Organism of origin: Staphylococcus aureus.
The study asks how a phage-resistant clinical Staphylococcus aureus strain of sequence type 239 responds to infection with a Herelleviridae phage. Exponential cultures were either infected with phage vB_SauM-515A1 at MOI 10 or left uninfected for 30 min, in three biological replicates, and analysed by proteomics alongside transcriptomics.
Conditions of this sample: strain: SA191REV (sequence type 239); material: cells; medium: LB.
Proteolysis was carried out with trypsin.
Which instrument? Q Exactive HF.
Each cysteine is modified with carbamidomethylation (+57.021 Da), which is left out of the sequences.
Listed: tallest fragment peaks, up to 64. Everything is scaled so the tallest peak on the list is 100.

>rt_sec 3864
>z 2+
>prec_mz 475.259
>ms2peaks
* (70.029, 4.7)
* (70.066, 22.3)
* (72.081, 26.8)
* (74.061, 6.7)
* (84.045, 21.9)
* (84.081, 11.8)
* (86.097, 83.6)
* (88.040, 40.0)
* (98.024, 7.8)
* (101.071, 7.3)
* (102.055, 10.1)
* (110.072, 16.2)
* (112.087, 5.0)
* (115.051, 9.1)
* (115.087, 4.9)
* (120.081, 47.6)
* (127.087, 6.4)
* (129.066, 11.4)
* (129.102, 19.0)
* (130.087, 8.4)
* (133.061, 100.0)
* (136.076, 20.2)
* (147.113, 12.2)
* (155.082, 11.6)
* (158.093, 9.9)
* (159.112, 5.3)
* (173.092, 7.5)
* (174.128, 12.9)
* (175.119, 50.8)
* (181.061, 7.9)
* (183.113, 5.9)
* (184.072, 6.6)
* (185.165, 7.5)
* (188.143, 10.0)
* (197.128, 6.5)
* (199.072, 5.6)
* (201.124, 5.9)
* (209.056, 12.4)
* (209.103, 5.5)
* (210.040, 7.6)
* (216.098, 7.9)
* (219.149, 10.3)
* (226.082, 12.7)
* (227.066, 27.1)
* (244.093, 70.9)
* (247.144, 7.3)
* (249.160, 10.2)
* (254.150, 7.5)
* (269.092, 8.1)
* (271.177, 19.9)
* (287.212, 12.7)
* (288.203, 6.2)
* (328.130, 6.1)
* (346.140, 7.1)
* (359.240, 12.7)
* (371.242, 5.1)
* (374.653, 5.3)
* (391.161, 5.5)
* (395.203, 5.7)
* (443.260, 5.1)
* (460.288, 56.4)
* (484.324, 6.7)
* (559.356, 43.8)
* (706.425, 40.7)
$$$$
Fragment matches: y1 at 175.119, y2 at 288.203, y3 at 359.240, y4 at 460.288, y5 at 559.356, y6 at 706.425, b2 at 244.093, b3 at 391.161, y1-NH3 at 158.093, y2-NH3 at 271.177, y4-NH3 at 443.260, b2-H2O at 226.082, b2-NH3 at 227.066, a1 at 88.040, a2 at 216.098, internal-TA-H2O at 155.082, internal-TA at 173.092, internal-VT-H2O at 183.113, internal-VT at 201.124, internal-FV-CO at 219.149, internal-FV at 247.144, Imm-V at 72.081, Imm-T at 74.061, Imm-Q-NH3 at 84.045, Imm-L/I at 86.097, Imm-Q at 101.071, Imm-R-NH3 at 112.087, Imm-F at 120.081
Call: DQFVTALR
Confidence: near certain
Elemental formula: C42H68N12O13
Matched intensity: 61%
Cleavages seen: 6 of 7
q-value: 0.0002